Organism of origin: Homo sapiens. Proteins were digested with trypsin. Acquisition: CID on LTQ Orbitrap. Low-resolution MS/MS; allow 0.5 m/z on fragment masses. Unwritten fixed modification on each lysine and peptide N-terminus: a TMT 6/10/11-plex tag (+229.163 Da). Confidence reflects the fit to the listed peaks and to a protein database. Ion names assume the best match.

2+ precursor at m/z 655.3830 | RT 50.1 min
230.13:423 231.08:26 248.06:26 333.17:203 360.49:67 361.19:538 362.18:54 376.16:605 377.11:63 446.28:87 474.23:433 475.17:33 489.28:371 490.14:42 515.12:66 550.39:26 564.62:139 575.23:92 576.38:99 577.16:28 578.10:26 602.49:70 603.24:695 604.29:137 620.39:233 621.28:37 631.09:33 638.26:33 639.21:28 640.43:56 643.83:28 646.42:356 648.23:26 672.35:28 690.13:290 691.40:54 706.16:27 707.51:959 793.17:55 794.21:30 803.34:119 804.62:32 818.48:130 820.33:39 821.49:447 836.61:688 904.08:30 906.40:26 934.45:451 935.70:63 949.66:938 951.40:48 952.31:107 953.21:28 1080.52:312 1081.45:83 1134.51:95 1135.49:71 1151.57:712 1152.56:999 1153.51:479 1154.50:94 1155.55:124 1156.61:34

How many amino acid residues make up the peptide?
Peptide length = 7 residues.

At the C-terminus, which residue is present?
Lysine, written K.

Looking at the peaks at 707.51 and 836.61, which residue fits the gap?
Gap of 129.10 observed, consistent with residue mass 129.04 for glutamate (E).

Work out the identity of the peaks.
376.16 → y1
489.28 → y2
707.51 → y4
836.61 → y5
949.66 → y6
361.19 → b1
474.23 → b2
603.24 → b3
821.49 → b5
934.45 → b6
818.48 → y5-H2O
803.34 → b5-H2O
333.17 → a1
446.28 → a2
575.23 → a3
646.42 → precursor-H2O++
362.18 → b1 iso1
377.11 → y1 iso1
475.17 → b2 iso1
490.14 → y2 iso1
604.29 → b3 iso1

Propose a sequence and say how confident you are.
- MLEAM[Oxidation]IK, 0.95

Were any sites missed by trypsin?
Missed cleavages: none.

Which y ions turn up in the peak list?
y1, y2, y4, y5 and y6.

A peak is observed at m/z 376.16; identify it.
m/z 376.16 is identified as y1, representing the last residue (K), charge 1+.